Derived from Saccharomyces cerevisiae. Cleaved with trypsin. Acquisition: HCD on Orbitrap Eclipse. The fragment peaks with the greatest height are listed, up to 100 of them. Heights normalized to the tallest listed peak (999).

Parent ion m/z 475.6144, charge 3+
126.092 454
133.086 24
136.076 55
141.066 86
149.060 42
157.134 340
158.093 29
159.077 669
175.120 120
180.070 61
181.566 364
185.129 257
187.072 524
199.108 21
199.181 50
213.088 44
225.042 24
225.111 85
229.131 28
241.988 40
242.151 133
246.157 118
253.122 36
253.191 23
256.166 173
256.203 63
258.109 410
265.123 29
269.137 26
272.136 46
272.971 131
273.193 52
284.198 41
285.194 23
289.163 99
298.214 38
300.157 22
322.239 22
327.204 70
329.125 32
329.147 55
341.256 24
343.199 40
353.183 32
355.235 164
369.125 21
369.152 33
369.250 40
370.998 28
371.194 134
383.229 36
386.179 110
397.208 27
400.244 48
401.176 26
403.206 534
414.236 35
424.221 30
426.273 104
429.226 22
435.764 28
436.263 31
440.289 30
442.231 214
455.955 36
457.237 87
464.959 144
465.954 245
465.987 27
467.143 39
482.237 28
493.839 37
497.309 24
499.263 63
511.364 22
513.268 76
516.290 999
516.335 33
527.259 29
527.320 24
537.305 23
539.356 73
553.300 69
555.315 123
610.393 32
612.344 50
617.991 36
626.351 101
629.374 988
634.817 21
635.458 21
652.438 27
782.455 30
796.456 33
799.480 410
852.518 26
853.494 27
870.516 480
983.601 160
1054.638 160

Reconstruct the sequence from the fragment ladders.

Given a precursor m/z of 475.6144 and a charge of 3+, the neutral mass equals 1423.821 Da.

Stepping through the y ions from the C-terminus, beginning from water plus a proton (19.018):
y1 175.120: +156.102 = R
y2 289.163: +114.043 = N
y3 403.206: +114.043 = N
y4 516.290: +113.084 = L/I
y5 629.374: +113.084 = L/I
y ion 799.480: +170.106 = a gap consistent with A + V, or G + L/I
y ion 870.516: +71.036 = A
y ion 983.601: +113.085 = L/I
y ion 1054.638: +71.037 = A
Beyond the last y ion, up to the whole peptide (MH+): 370.19 = residues left unassigned

b ladder, starting at 1.007 for a proton, read from the N-terminus:
b ion 187.072: +186.065 = a gap consistent with W, or A + D, or E + G
b ion 258.109: +71.037 = A
b ion 371.194: +113.085 = L/I
b ion 442.231: +71.037 = A
b ion 555.315: +113.084 = L/I
b ion 626.351: +71.036 = A
b ion 796.456: +170.105 = a gap consistent with A + V, or G + L/I

These steps get as far as <gap 186.065>ALALA<gap 170.105>LLNNR, leaving the gaps open. Mass does not tell L from I, so L stands for either.

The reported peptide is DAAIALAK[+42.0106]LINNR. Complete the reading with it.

DA weighs 186.064, for the gap of 186.065.
K[+42.0106] weighs 170.106, for the gap of 170.105.
Whole peptide: calculated 1423.815 Da, measured 1423.821.

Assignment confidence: confident, 99%
Assigned peaks:
- y1, 175.120
- y2, 289.163
- y3, 403.206
- y4, 516.290
- y5, 629.374
- y6, 799.480
- y6^2, 400.244
- y7, 870.516
- y7^2, 435.764
- y8, 983.601
- y9, 1054.638
- b2, 187.072
- b3, 258.109
- b4, 371.194
- b5, 442.231
- b6, 555.315
- b7, 626.351
- b8, 796.456
- y1-17, 158.093
- y2-17, 272.136
- y3-17, 386.179
- y4-17, 499.263
- y5-17, 612.344
- y6-17, 782.455
- y7-17, 853.494
- b4-18, 353.183
- b5-18, 424.221
- b6-18, 537.305
- a2, 159.077
- a4, 343.199
- a5, 414.236
- a6, 527.320
- int AI-28, 157.134
- int AI, 185.129
- int AK[+42.0106], 242.151
- int AAI, 256.166
- int K[+42.0106]L-28, 256.203
- int K[+42.0106]L, 284.198
- int IAL, 298.214
- int AAIA, 327.204
- int LAK[+42.0106], 355.235
- int AIAL, 369.250
- int ALAK[+42.0106], 426.273
- immonium K(ac)-17, 126.092
- y7^2+i, 436.263